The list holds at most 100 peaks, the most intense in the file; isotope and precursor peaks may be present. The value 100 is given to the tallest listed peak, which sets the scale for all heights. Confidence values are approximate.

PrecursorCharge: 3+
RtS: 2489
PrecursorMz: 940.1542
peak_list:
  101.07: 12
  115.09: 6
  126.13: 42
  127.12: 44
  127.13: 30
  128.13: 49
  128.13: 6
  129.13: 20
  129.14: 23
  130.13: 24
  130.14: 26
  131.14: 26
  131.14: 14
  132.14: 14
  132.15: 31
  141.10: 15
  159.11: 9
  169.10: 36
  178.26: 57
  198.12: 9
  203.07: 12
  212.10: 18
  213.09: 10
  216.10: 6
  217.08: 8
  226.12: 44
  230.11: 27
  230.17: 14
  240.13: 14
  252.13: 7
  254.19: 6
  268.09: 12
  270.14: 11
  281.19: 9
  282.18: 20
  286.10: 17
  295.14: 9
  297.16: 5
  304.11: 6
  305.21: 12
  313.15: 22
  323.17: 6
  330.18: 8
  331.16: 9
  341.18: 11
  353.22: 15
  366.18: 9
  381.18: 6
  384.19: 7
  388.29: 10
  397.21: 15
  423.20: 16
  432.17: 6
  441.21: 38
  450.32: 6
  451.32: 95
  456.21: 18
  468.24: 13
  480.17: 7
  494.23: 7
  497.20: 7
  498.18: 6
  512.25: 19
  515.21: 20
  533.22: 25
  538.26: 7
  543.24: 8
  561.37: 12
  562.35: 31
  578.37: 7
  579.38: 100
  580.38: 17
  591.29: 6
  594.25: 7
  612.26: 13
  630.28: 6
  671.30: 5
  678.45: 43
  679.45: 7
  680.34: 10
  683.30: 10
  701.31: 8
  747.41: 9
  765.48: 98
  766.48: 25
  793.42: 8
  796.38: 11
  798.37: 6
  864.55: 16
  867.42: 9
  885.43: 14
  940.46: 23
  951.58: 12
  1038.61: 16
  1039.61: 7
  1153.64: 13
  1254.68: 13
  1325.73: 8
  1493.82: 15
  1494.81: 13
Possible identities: {"DSTQTPAIAPQSQPAATDSSVSVQK[TMTpro]": "99%"}
Mods: a TMTpro tag on K25
Elemental formula: C112[13C]7H197N31[15N]2O45
Intensity explained: 81%
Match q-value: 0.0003
From protein: Carnitine O-palmitoyltransferase 2, mitochondrial (Cpt2, P52825)
Position in protein: 390-414
Taxon: Mus musculus
Marked peaks: 101.07 = imm Q, 126.13 = tag reporter, 127.12 = tag reporter, 127.13 = tag reporter, 128.13 = tag reporter, 128.13 = tag reporter, 129.13 = tag reporter, 129.14 = tag reporter, 130.13 = tag reporter, 130.14 = tag reporter, 131.14 = tag reporter, 131.14 = tag reporter, 132.14 = tag reporter, 132.15 = tag reporter, 141.10 = int(PA-CO), 169.10 = int(PA), 198.12 = int(PQ-CO), 203.07 = b2, 212.10 = int(TQ-H2O), 216.10 = int(QS), 217.08 = int(TD), 226.12 = int(PQ), 230.11 = int(TQ), 240.13 = int(PAA), 252.13 = int(TPA-H2O), 270.14 = int(TPA), 282.18 = int(PAI), 286.10 = b3-H2O, 295.14 = int(PQS-H2O), 297.16 = int(APQ), 304.11 = b3, 305.21 = intact tag, 313.15 = int(PQS), 331.16 = int(TQT), 341.18 = int(PAAT), 353.22 = int(PAIA), 384.19 = int(APQS), 432.17 = b4, 441.21 = int(PQSQ), 451.32 = y1, 456.21 = int(PAATD), 515.21 = b5-H2O, 533.22 = b5, 538.26 = int(PQSQP), 543.24 = int(PAATDS), 561.37 = y2-H2O, 562.35 = y2-NH3, 579.38 = y2, 580.38 = y2 iso1, 612.26 = b6-H2O, 630.28 = b6, 678.45 = y3, 679.45 = y3 iso1, 683.30 = b7-H2O, 701.31 = b7, 747.41 = y12++, 765.48 = y4, 766.48 = y4 iso1, 796.38 = b8-H2O, 864.55 = y5, 867.42 = b9-H2O, 885.43 = b9, 951.58 = y6, 1038.61 = y7, 1039.61 = y7 iso1, 1153.64 = y8, 1254.68 = y9, 1325.73 = y10, 1493.82 = y12, 1494.81 = y12 iso1

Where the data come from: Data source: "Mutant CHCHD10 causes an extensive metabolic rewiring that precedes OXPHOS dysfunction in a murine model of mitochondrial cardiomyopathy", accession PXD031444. Organism(s): Mus musculus. Conditions of this sample: material: heart. Peptides were produced with trypsin as the protease. MS2 spectra: HCD, acquired on Orbitrap Fusion Lumos.